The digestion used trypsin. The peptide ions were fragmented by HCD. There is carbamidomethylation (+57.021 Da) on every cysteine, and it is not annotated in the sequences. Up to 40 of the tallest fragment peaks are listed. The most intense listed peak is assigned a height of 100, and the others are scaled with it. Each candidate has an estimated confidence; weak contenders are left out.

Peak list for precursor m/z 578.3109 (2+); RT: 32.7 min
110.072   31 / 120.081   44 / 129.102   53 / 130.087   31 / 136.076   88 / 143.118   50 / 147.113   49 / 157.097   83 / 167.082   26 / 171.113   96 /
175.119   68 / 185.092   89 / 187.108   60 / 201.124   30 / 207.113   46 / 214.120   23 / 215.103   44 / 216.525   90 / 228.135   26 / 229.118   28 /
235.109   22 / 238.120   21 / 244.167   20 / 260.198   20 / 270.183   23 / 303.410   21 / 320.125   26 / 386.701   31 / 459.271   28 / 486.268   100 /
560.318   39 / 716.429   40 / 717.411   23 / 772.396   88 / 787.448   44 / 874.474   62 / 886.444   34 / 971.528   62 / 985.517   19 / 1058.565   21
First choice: PSPSAGSLGGVAR (high, 99%)
Formula: C48H82N16O17; Error: +2.5 ppm; Backbone bonds with an ion: 6 of 12; Observed mass: 1154.607 Da; Order not fixed by the main ion series: A5-L8, G9-A12
Fragment annotation: 486.268 y11++, 185.092 b2, 157.097 a2, 175.119 y1, 874.474 y10, 971.528 y11, 787.448 y9, 459.271 y5, 167.082 b2-H2O, 228.135 internal LGG, 214.120 internal GGV, 1058.565 y12